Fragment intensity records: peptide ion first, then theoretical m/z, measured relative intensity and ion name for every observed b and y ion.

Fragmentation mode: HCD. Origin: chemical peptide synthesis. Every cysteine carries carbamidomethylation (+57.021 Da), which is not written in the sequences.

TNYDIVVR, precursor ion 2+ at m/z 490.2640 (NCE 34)
175.119 : 28 <y1>
216.098 : 57 <b2>
274.187 : 17 <y2>
373.256 : 45 <y3>
379.161 : 2 <b3>
486.340 : 78 <y4>
494.188 : 3 <b4>
601.367 : 75 <y5>
764.430 : 100 <y6>
878.473 : 9 <y7>

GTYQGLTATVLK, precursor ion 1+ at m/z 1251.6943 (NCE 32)
147.113 : 8 <y1>
260.197 : 24 <y2>
322.140 : 5 <b3>
359.265 : 20 <y3>
450.198 : 20 <b4>
460.313 : 86 <y4>
507.220 : 24 <b5>
531.350 : 78 <y5>
620.304 : 39 <b6>
632.398 : 100 <y6>
721.352 : 41 <b7>
745.482 : 20 <y7>
792.389 : 33 <b8>
802.503 : 56 <y8>
893.436 : 34 <b9>
992.505 : 16 <b10>
1093.625 : 17 <y10>
1105.589 : 10 <b11>

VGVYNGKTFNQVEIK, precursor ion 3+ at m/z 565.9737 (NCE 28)
147.113 : 11 <y1>
157.097 : 15 <b2>
256.166 : 12 <b3>
260.197 : 15 <y2>
389.239 : 6 <y3>
419.229 : 2 <b4>
488.308 : 4 <y4>
533.272 : 1 <b5>
553.814 : 2 <y9++>
582.325 : 16 <y10++>
604.807 : 2 <b11++>
616.366 : 3 <y5>
639.346 : 38 <y11++>
720.878 : 91 <y12++>
730.409 : 7 <y6>
770.412 : 25 <y13++>
775.404 : 1 <b14++>
798.923 : 100 <y14++>
877.478 : 6 <y7>
978.525 : 14 <y8>
1106.620 : 2 <y9>
1163.642 : 3 <y10>
1277.685 : 2 <y11>

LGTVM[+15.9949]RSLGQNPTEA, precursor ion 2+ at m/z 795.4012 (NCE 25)
171.113 : 7 <b2>
219.098 : 7 <y2>
272.160 : 4 <b3>
320.145 : 6 <y3>
371.229 : 2 <b4>
417.198 : 100 <y4>
518.264 : 2 <b5>
530.284 : 2 <b10++>
531.241 : 25 <y5>
587.306 : 11 <b11++>
635.832 : 3 <b12++>
659.299 : 2 <y6>
659.825 : 1 <y12++>
674.365 : 4 <b6>
686.356 : 7 <b13++>
716.321 : 7 <y7>
738.859 : 3 <y14++>
750.877 : 2 <b14++>
761.397 : 4 <b7>
829.405 : 2 <y8>
874.482 : 16 <b8>
931.503 : 4 <b9>
1059.562 : 12 <b10>
1072.538 : 2 <y10>
1173.604 : 22 <b11>
1219.574 : 1 <y11>

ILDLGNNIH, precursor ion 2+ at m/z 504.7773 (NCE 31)
156.077 : 69 <y1>
227.175 : 35 <b2>
269.161 : 10 <y2>
334.180 : 2 <y6++>
342.202 : 38 <b3>
383.204 : 6 <y3>
448.235 : 4 <y8++>
497.247 : 4 <y4>
554.268 : 38 <y5>
667.352 : 30 <y6>
740.394 : 3 <b7>
782.379 : 100 <y7>
895.463 : 25 <y8>

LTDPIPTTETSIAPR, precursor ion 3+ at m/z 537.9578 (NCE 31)
175.119 : 21 <y1>
215.139 : 100 <b2>
272.172 : 29 <y2>
330.166 : 21 <b3>
343.209 : 53 <y3>
427.219 : 24 <b4>
456.293 : 35 <y4>
536.785 : 21 <y10++>
540.303 : 15 <b5>
543.325 : 38 <y5>
593.327 : 3 <y11++>
644.373 : 35 <y6>
749.891 : 9 <y14++>
773.415 : 15 <y7>
874.463 : 15 <y8>
968.494 : 6 <b9>
975.511 : 9 <y9>
1072.563 : 41 <y10>

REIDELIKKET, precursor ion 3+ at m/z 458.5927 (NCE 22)
120.066 : 28 <y1>
309.695 : 16 <y5++>
322.156 : 6 <b5++>
366.237 : 54 <y6++>
377.203 : 11 <y3>
378.698 : 3 <b6++>
399.235 : 6 <b3>
430.758 : 99 <y7++>
435.240 : 4 <b7++>
505.298 : 49 <y4>
514.262 : 86 <b4>
563.335 : 32 <b9++>
618.382 : 43 <y5>
627.856 : 95 <b10++>
643.305 : 100 <b5>
731.466 : 9 <y6>
756.389 : 50 <b6>
869.473 : 11 <b7>
997.568 : 4 <b8>

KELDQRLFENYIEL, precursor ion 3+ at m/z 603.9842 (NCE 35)
132.102 : 55 <y1>
258.145 : 4 <b2>
261.145 : 9 <y2>
371.229 : 4 <b3>
385.711 : 2 <b6++>
442.253 : 3 <b7++>
486.256 : 11 <b4>
515.788 : 5 <b8++>
580.309 : 16 <b9++>
637.330 : 100 <b10++>
662.848 : 2 <y10++>
718.862 : 64 <b11++>
770.416 : 3 <b6>
775.404 : 8 <b12++>
839.925 : 3 <b13++>
883.500 : 3 <b7>
1030.568 : 2 <b8>
1159.611 : 5 <b9>
1273.654 : 10 <b10>
1436.717 : 3 <b11>

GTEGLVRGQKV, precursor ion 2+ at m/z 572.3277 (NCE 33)
118.086 : 9 <y1>
159.076 : 39 <b2>
246.181 : 29 <y2>
345.140 : 15 <b4>
428.772 : 17 <y8++>
493.293 : 23 <y9++>
587.362 : 22 <y5>
686.431 : 52 <y6>
713.394 : 13 <b7>
799.515 : 19 <y7>
856.536 : 100 <y8>
898.474 : 50 <b9>
985.579 : 69 <y9>

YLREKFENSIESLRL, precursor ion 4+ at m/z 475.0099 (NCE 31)
132.102 : 8 <y1>
244.663 : 2 <y4++>
277.155 : 3 <b2>
288.203 : 12 <y2>
389.865 : 6 <b9+++>
401.287 : 11 <y3>
433.256 : 4 <b3>
483.756 : 4 <b7++>
488.319 : 60 <y4>
540.777 : 8 <b8++>
562.298 : 8 <b4>
584.293 : 46 <b9++>
617.362 : 100 <y5>
640.835 : 4 <b10++>
690.393 : 3 <b5>
837.462 : 2 <b6>
966.504 : 3 <b7>

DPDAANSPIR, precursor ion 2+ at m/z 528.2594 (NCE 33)
175.119 : 13 <y1>
213.087 : 46 <b2>
288.203 : 2 <y2>
328.114 : 75 <b3>
385.256 : 22 <y3>
399.151 : 32 <b4>
470.188 : 15 <b5>
470.746 : 36 <y9++>
472.288 : 30 <y4>
584.231 : 3 <b6>
586.331 : 70 <y5>
657.368 : 100 <y6>
671.263 : 2 <b7>
728.405 : 67 <y7>
843.432 : 67 <y8>
940.485 : 1 <y9>

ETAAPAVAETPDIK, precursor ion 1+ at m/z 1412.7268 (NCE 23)
260.197 : 4 <y2>
472.277 : 54 <y4>
573.324 : 68 <y5>
640.330 : 29 <b7>
702.367 : 25 <y6>
711.367 : 20 <b8>
773.404 : 45 <y7>
840.410 : 23 <b9>
872.472 : 19 <y8>
941.457 : 100 <b10>
1040.562 : 68 <y10>
1111.599 : 16 <y11>
1153.537 : 89 <b12>
1182.636 : 11 <y12>
1266.621 : 43 <b13>
1283.684 : 9 <y13>